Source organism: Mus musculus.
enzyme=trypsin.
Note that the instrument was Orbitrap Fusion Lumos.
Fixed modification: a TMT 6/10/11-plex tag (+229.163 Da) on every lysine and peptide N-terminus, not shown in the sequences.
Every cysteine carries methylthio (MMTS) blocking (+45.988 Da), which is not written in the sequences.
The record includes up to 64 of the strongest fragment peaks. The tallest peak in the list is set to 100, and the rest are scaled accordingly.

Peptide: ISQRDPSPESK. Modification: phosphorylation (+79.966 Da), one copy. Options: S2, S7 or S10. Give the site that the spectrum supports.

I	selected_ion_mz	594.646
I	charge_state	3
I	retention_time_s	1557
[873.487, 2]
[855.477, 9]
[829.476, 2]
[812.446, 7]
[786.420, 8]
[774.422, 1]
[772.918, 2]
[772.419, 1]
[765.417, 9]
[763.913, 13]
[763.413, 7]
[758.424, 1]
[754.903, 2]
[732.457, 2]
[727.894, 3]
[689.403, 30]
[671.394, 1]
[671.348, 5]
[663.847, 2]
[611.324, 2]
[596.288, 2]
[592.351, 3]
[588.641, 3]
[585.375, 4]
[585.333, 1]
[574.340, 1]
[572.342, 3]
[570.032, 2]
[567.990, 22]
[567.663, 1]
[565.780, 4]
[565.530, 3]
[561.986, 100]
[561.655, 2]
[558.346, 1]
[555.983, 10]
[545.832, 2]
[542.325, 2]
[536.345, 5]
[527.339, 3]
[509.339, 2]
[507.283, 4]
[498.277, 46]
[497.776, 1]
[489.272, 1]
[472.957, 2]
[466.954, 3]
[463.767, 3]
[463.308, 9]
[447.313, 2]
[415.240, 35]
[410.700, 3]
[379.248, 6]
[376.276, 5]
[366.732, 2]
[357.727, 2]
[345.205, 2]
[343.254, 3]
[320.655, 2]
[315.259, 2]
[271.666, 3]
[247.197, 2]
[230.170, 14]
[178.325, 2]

What is seen for y2 at 463.308, y3 at 592.351 and y4 at 689.403 fits S7 and does not fit S10. The fragment evidence, b5^2 at 415.240, b6^2 at 463.767 and b5 at 829.476, agrees with S7 but not with S2. The modification is assigned to S7: ISQRDPS(+79.97)PESK.

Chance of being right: 0.99
Assigned peaks: {"tag ion": 230.17, "a1": 315.26, "b1": 343.25, "y4^2": 345.21, "b4^2": 357.73, "y1": 376.28, "b5^2": 415.24, "y2": 463.31, "b6^2": 463.77, "b7-H3PO4^2": 498.28, "b3": 558.35, "precursor-H3PO4^3": 561.99, "y3-H2O": 574.34, "precursor-H2O^3": 588.64, "y3": 592.35, "b9-H3PO4^2": 611.32, "y10-H3PO4^2": 671.35, "y4-H2O": 671.39, "y4": 689.40, "y5-H3PO4": 758.42, "b5-NH3": 812.45, "b5": 829.48, "y6-H3PO4": 855.48}